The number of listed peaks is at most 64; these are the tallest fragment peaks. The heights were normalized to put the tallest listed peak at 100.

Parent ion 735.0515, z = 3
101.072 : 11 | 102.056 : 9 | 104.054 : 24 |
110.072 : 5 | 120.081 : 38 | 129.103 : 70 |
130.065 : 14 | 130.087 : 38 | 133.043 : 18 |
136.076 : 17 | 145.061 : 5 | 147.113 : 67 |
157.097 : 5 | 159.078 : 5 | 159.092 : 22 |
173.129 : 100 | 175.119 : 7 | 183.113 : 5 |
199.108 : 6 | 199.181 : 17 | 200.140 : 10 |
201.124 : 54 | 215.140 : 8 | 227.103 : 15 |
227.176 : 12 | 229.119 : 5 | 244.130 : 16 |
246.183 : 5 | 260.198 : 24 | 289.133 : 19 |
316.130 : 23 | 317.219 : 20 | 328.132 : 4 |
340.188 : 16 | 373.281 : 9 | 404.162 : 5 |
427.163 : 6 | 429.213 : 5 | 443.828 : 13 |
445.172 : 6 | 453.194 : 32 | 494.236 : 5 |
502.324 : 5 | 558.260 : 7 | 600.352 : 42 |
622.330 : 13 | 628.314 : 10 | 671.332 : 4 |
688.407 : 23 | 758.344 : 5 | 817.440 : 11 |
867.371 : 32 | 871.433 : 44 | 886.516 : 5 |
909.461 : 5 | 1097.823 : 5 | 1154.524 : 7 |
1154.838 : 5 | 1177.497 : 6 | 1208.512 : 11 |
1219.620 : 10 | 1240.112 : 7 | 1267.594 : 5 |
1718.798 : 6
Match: SGVC[+57.0215]KPELLSSDIEWELLK (secure)
PTMs: carbamidomethylation on C4; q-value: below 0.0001; Neutral mass: 2202.133 Da; Residues the ladder does not order: S1-G2, K5-E7, S10-I13
Ions assigned:
| m/z | ion |
|---|---|
| 147.113 | y1 |
| 260.198 | y2 |
| 373.281 | y3 |
| 502.324 | y4 |
| 688.407 | y5 |
| 817.440 | y6 |
| 1219.620 | y10 |
| 145.061 | b2 |
| 244.130 | b3 |
| 404.162 | b4 |
| 758.344 | b7 |
| 871.433 | b8 |
| 129.103 | y1-H2O |
| 130.087 | y1-NH3 |
| 340.188 | internal PEL |
| 427.163 | internal EWE-H2O |
| 429.213 | internal IEW |
| 445.172 | internal EWE |
| 558.260 | internal IEWE |
| 102.056 | imm. E |
| 133.043 | imm. C(cam) |
| 159.092 | imm. W |

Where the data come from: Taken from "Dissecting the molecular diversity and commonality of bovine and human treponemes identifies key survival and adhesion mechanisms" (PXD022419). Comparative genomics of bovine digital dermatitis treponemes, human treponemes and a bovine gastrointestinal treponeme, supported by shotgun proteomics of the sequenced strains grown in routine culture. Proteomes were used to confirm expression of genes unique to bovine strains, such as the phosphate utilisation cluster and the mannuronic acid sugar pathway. Experimental condition: material: cell pellet. Proteins were digested with trypsin. Measurements were performed with Q Exactive as the instrument.